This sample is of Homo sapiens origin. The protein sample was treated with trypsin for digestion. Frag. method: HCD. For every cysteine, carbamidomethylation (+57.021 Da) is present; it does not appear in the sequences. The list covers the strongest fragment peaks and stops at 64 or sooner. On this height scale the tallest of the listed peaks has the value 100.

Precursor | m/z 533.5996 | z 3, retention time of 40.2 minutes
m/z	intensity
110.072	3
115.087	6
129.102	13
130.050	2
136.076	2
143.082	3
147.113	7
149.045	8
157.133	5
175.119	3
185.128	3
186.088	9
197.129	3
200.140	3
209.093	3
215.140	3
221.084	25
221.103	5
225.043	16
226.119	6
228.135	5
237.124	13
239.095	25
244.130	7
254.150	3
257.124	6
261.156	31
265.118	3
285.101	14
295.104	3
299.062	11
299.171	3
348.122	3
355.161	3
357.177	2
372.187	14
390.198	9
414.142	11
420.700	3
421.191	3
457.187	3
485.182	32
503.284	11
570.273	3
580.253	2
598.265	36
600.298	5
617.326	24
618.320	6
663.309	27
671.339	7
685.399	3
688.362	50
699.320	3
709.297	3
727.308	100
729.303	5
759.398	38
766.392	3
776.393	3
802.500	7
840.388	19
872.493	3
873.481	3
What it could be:
1. HM(+15.99)EALEIAANLENK (0.99)
PTMs: oxidation on M2 | Monoisotopic mass: 1597.7770 Da | Intensity explained: 76% | Backbone bonds with an ion: 12 of 13 | Neutral mass: 1597.777 Da
Peaks accounted for: 727.308 b6 | 688.362 y6 | 759.398 y7 | 598.265 b5 | 485.182 b4 | 261.156 y2 | 663.309 b6-CH4SO | 617.326 y5 | 840.388 b7 | 372.187 y3-H2O | 285.101 b2 | 129.102 y1-H2O | 414.142 b3 | 503.284 y4 | 186.088 int(AN) | 390.198 y3 | 147.113 y1 | 671.339 y6-NH3 | 244.130 y2-NH3 | 115.087 int(AA-CO) | 257.124 int(AAN) | 228.135 int(NL) | 600.298 y5-NH3 | 157.133 int(AL-CO) | 221.103 b2-CH4SO | 143.082 int(AA) | 110.072 imm H | 420.700 b7++ | 200.140 int(NL-CO) | 776.393 b7-CH4SO | 348.122 int(M(+15.99)EA) | 709.297 b6-H2O | 570.273 a5 | 457.187 a4 | 299.171 int(ANL) | 185.128 int(AL) | 357.177 int(NLE) | 580.253 b5-H2O